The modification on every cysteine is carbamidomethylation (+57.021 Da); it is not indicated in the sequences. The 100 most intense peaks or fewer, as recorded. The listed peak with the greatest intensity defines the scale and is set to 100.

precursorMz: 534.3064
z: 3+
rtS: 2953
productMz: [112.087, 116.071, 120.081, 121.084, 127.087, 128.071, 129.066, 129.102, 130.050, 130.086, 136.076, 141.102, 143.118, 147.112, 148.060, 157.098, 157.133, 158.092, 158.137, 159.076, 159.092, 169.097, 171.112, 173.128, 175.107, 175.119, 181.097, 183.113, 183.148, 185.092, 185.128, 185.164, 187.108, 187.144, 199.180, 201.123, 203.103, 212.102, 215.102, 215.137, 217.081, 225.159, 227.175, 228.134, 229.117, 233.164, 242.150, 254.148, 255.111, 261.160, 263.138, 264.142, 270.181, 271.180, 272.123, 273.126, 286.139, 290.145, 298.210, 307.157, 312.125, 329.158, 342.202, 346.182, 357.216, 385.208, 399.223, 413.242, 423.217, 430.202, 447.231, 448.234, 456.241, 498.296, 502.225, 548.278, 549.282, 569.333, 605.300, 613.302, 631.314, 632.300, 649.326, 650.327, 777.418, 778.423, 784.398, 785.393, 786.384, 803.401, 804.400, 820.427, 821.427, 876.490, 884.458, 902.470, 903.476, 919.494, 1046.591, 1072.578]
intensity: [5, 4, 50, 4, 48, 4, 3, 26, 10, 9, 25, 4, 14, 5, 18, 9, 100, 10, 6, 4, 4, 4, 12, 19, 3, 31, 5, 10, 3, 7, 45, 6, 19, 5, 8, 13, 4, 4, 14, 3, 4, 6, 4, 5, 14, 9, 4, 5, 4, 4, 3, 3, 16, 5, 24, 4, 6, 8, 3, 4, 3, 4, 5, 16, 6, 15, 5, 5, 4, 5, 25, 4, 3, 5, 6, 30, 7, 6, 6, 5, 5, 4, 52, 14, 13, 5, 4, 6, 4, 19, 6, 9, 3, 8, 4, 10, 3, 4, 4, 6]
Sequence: ALLDVGLVK[+43.0058]TTTGNR
Match probability: 90%
Modifications: carbamylation on K9
Theoretical neutral mass: 1599.8944 Da
Precursor mass error: +1.8 ppm
Explained intensity: 47%
Bonds covered: 11 of 14
Matched peaks:
112.087: imm. R-17
157.133: a2
158.092: y1-17
158.137: a2 isotope
175.119: y1
185.128: b2
270.181: int(VGL)
272.123: int(DVG)
273.126: int(DVG) isotope
298.210: b3
329.158: y3-17
342.202: int(LLD)
346.182: y3
385.208: int(LDVG)
413.242: b4
430.202: y4-17
447.231: y4
448.234: y4 isotope
548.278: y5
549.282: y5 isotope
569.333: b6
631.314: y6-18
632.300: y6-17
649.326: y6
650.327: y6 isotope
803.401: y7-17
804.400: y7-17 isotope
820.427: y7
821.427: y7 isotope
902.470: y8-17
903.476: y8-17 isotope
919.494: y8
1072.578: y10-17

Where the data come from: Enzymatic digestion was performed using trypsin. Peptides were fragmented with HCD.